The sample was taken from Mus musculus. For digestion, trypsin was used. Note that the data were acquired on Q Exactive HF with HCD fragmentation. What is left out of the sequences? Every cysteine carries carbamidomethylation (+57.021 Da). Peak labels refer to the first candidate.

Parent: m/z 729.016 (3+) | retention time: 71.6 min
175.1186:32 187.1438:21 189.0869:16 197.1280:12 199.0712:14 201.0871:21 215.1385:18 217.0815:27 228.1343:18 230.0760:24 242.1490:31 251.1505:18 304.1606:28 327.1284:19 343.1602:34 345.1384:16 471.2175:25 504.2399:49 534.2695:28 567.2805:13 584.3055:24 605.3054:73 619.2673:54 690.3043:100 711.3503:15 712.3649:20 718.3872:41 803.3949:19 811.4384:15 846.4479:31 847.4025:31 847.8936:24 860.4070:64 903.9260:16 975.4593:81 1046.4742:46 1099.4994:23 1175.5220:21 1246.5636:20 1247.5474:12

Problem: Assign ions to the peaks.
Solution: 690.3043 y6; 860.4070 y8; 619.2673 y5; 504.2399 y4; 1046.4742 y10; 343.1602 b3; 175.1186 y1; 242.1490 internal LQ; 304.1606 y2; 471.2175 b4; 230.0760 b2; 584.3055 b5; 201.0871 internal AE; 1175.5220 y11; 712.3649 b6; 1246.5636 y12; 803.3949 y7; 228.1343 internal QV; 811.4384 b7; 567.2805 b5-NH3

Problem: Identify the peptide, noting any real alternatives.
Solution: NDLQLQVQAEADGLADAEER [0.99]